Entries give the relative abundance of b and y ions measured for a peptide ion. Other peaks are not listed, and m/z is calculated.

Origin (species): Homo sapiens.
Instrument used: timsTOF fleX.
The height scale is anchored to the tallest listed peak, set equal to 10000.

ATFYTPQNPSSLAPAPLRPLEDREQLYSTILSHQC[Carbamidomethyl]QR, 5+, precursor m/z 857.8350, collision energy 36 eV
<peaks>
320.1605(10000) b3
483.2238(4890) b4
584.2715(7373) b5
681.3243(4526) b6
809.3828(1678) b7
923.4258(5474) b8
928.4418(2847) y7
959.9813(6133) y15^2
1126.5891(803) b21^2
</peaks>

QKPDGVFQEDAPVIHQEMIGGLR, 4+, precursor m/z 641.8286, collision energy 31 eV
<peaks>
386.7030(5630) b7^2
402.2459(2350) y4
515.3300(3662) y5
577.3110(3496) y10^2
625.3304(2515) b6
646.3705(3442) y6
675.3715(5464) y12^2
710.8901(10000) y13^2
768.4036(4863) y14^2
772.3988(1421) b7
775.4131(4700) y7
832.9249(3115) y15^2
896.9542(4863) y16^2
903.4717(3005) y8
1040.5305(1257) y9
1215.5641(4207) b11
</peaks>

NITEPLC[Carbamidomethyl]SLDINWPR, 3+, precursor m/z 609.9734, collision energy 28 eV
<peaks>
343.1927(8428) y5^2
458.2510(4167) y3
572.2939(5835) y4
580.7795(10000) y9^2
685.8479(7500) y11^2
800.4050(4075) y6
800.8931(8706) y13^2
828.3920(1204) b7
913.4890(4629) y7
1143.5350(3611) b10
1160.5518(8887) y9
</peaks>

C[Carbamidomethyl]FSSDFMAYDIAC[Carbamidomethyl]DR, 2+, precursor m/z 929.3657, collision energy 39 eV
<peaks>
308.1064(6187) b2
395.1384(3169) b3
450.1765(2075) y3
482.1704(5659) b4
521.2137(10000) y4
597.1973(8037) b5
634.2977(2075) y5
744.2657(6304) b6
749.3246(7734) y6
875.3062(4868) b7
912.3880(8262) y7
946.3433(2075) b8
983.4251(9961) y8
1109.4067(1849) b9
1114.4656(1434) y9
1224.4336(1736) b10
1261.5341(2905) y10
1337.5177(868) b11
1376.5609(3020) y11
1408.5548(2605) b12
1463.5930(2340) y12
1550.6250(792) y13
</peaks>

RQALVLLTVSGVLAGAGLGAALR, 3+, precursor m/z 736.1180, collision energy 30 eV
<peaks>
356.2041(4583) b3
430.2773(6665) y4
485.2956(3264) y11^2
487.2987(6875) y5
497.8240(5415) b9^2
541.3400(5210) b10^2
568.3566(3889) b5
569.8508(4443) b11^2
600.3828(2500) y6
619.3850(5835) b12^2
657.4042(6318) y7
675.9270(4653) b13^2
681.4406(4375) b6
711.4456(9932) b14^2
728.4413(2500) y8
739.9563(4932) b15^2
775.4749(4932) b16^2
785.4628(10000) y9
794.5247(7363) b7
803.9856(5972) b17^2
856.4999(5347) y10
860.5276(5347) b18^2
889.0383(6665) b19^2
895.5724(5278) b8
924.5569(5903) b20^2
960.0754(764) b21^2
969.5840(4583) y11
994.6408(4097) b9
1081.6729(1528) b10
1125.6738(1945) y13
1138.6942(3125) b11
1212.7059(3264) y14
</peaks>

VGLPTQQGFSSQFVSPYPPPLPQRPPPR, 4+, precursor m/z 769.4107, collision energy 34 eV
<peaks>
367.2340(3743) b4
424.2485(8589) y7^2
466.2773(4172) y4
596.3402(3435) b6
626.3697(9756) y11^2
724.3988(3557) b7
756.4277(10000) y13^2
781.4203(4233) b8
799.9437(4907) y14^2
847.4897(2393) y7
849.4779(5093) y15^2
928.4887(3557) b9
1015.5208(2271) b10
1102.5527(4663) b11
1230.6113(736) b12
1377.6797(2944) b13
1476.7482(2576) b14
</peaks>

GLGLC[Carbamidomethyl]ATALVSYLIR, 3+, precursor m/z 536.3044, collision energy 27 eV
<peaks>
401.2871(833) y3
501.2490(7998) b5
564.3504(8252) y4
651.3824(10000) y5
673.3338(5000) b7
744.3709(8916) b8
750.4509(9502) y6
857.4550(7168) b9
863.5349(6001) y7
934.5720(6333) y8
956.5234(4250) b10
1035.6198(5498) y9
</peaks>

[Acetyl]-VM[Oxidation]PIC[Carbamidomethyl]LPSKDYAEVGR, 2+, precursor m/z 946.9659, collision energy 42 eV
<peaks>
289.1216(8979) b2
331.2088(7964) y3
386.1744(7871) b3
499.2585(7686) b4
531.2885(7407) y5
659.2891(10000) b5
694.3519(6943) y6
772.3732(6758) b6
809.3788(7314) y7
869.4260(3889) b7
937.4738(4260) y8
1024.5059(1296) y9
1121.5586(8521) y10
1234.6426(2130) y11
1394.6732(6851) y12
1507.7573(3611) y13
1604.8101(1204) y14
</peaks>

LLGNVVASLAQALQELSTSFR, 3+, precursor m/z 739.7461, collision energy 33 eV
<peaks>
409.2194(5397) y3
497.3082(6812) b5
510.2671(6019) y4
596.3766(4865) b6
597.2991(7875) y5
667.4138(7698) b7
710.3832(8761) y6
775.9123(4953) y14^2
839.4258(10000) y7
867.5298(5044) b9
938.5670(3717) b10
967.4843(7346) y8
967.5208(2566) y18^2
1066.6255(4513) b11
1080.5684(8051) y9
1137.6626(5397) b12
1151.6055(2389) y10
1279.6641(7786) y11
</peaks>

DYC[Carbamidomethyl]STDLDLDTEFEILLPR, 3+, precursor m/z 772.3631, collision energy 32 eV
<peaks>
385.2558(4927) y3
439.1282(2500) b3
444.2711(5366) y7^2
498.3398(10000) y4
526.1602(6250) b4
559.3162(2427) y9^2
611.4239(5146) y5
740.4665(4631) y6
742.2349(5146) b6
855.3189(7354) b7
887.5349(4485) y7
938.9806(4854) y16^2
970.3458(2573) b8
1016.5775(8013) y8
1083.4299(3015) b9
1117.6252(3457) y9
1198.4569(956) b10
1232.6521(3750) y10
1299.5045(3604) b11
</peaks>

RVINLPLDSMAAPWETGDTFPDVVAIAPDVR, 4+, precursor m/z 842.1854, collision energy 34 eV
<peaks>
461.2794(2788) b8^2
486.2671(2041) y4
504.7955(2754) b9^2
557.3042(5308) y5
570.3157(6055) b10^2
576.3246(4421) y11^2
596.3879(1871) b5
605.8343(4729) b11^2
641.3528(1599) b12^2
649.8588(1871) y12^2
670.3882(6021) y6
689.8792(4014) b13^2
741.4254(10000) y7
757.8961(3164) y14^2
782.9189(2041) b14^2
786.4069(2449) y15^2
806.5247(2688) b7
836.9307(4490) y16^2
840.4938(952) y8
847.4402(2279) b15^2
921.5516(816) b8
926.4747(3640) b17^2
939.5622(1632) y9
994.4916(1088) y18^2
1008.5837(1735) b9
1034.5121(2449) b19^2
1043.0181(3674) y19^2
1054.5891(1599) y10
1078.5366(952) y20^2
1108.0463(2688) b20^2
1139.6241(1224) b10
1151.6418(1803) y11
1210.6613(374) b11
1281.6984(4761) b12
1313.1545(2722) b24^2
1348.6731(884) b25^2
1672.8541(1259) y16
</peaks>

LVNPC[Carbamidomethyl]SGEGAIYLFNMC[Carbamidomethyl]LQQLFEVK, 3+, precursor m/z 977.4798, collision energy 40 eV
<peaks>
522.2922(10000) y4
582.8077(7333) y9^2
635.3763(1833) y5
705.3494(5584) y11^2
763.4349(4500) y6
891.4935(2250) y7
916.9573(5166) y14^2
1004.5775(3501) y8
1098.5248(5500) b11
1261.5881(1000) b12
1295.6487(8916) y10
1374.6722(2833) b13
</peaks>

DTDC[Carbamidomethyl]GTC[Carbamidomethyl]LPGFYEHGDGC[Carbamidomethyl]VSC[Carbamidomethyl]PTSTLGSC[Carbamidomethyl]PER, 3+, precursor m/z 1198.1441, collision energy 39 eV
<peaks>
650.2086(4568) b6
705.2985(10000) y6
810.2393(7070) b7
923.3234(5259) b8
1071.4036(3018) b19^2
1204.5626(2844) y11
1451.6254(9053) y13
1516.5938(3965) b28^2
</peaks>